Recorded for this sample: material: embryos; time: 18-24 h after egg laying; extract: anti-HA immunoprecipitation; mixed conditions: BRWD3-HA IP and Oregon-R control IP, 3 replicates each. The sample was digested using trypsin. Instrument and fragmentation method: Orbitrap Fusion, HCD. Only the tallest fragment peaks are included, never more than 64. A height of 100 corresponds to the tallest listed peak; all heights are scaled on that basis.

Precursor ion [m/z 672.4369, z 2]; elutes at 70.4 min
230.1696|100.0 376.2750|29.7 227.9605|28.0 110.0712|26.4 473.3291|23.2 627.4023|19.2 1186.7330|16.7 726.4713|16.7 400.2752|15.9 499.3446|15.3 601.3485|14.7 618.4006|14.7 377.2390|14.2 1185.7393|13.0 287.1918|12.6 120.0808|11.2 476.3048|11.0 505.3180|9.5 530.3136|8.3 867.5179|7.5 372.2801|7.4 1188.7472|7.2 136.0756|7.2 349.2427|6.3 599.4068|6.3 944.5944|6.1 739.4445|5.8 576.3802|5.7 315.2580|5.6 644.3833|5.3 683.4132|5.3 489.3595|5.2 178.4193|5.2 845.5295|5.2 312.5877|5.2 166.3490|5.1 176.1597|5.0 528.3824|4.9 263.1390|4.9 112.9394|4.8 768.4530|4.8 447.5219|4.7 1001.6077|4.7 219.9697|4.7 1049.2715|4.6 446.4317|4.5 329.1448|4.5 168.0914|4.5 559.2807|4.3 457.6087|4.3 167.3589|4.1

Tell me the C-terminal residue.
Lysine, symbol K.

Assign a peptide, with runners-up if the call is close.
(tmt)-GLVQVLEK(tmt), high

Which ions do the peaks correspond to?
{"230.17": "whole tag", "287.19": "b1", "372.28": "a2", "376.28": "y1", "400.28": "b2", "499.34": "b3", "505.32": "y2", "599.41": "a4", "618.40": "y3", "627.40": "b4", "726.47": "b5", "845.53": "y5", "944.59": "y6"}

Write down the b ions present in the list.
b1, b2, b3, b4 and b5.

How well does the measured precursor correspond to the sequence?
Computed m/z 672.4368, giving +0.2 ppm error.

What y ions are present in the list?
y1, y2, y3, y5 and y6.